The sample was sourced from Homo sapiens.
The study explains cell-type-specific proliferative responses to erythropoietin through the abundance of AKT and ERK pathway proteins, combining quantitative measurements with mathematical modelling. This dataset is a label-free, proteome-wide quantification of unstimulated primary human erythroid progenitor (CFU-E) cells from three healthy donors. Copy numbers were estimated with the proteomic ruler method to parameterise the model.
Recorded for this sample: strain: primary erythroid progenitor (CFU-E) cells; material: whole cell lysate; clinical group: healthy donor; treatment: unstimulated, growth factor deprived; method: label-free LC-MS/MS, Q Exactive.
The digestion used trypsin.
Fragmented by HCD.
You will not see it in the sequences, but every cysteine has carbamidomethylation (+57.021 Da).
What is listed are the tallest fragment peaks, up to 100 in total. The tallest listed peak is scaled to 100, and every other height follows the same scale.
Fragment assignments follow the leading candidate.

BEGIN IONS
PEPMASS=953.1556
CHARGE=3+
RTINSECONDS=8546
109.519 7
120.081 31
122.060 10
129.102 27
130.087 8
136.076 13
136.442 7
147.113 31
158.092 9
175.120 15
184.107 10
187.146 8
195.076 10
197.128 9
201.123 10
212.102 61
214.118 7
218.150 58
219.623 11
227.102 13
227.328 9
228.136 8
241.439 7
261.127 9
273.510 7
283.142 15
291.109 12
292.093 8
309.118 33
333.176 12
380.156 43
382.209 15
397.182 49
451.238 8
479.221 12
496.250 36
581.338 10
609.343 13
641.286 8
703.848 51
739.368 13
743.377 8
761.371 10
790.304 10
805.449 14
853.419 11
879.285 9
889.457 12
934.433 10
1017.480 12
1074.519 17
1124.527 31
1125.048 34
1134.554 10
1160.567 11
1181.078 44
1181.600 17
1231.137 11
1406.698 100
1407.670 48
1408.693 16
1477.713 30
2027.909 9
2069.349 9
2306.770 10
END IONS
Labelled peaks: {"y1 +K": 147.113, "y2 +A": 218.150, "y3 +D": 333.176, "y6 +ELW": 761.371, "y11": 1406.698, "y11++": 703.848, "y12 +A": 1477.713, "y12++": 739.368, "y14++ +N(+0.98)L": 853.419, "y18++": 1074.519, "y19++ +T": 1125.048, "y20++ +L": 1181.600, "y21++ +V": 1231.137, "b2 +NP": 212.102, "b4 +NA": 397.182, "b5 +V": 496.250, "b6 +L": 609.343, "y1-H2O": 129.102, "y1-NH3": 130.087, "y2-NH3": 201.123, "y6-H2O": 743.377, "b2-NH3": 195.076, "b3-NH3": 309.118, "b4-NH3": 380.156, "b5-NH3": 479.221, "b8-H2O": 805.449, "a2": 184.107, "a6": 581.338, "int. PE": 227.102, "int. PNAV": 382.209, "immonium Y": 136.076}
Likeliest peptide: NPNAVLTLVDDN(+0.98)LAPEYQKELWDAK
Conf.: 90%
Other possibilities: none
Modified residues: deamidation on N12 | Molecular formula: C128H197N31O43 | Explained intensity: 64% | Source protein: Ras GTPase-activating-like protein IQGAP2 (IQGAP2, Q13576) | Location: 239-263 | Species: Homo sapiens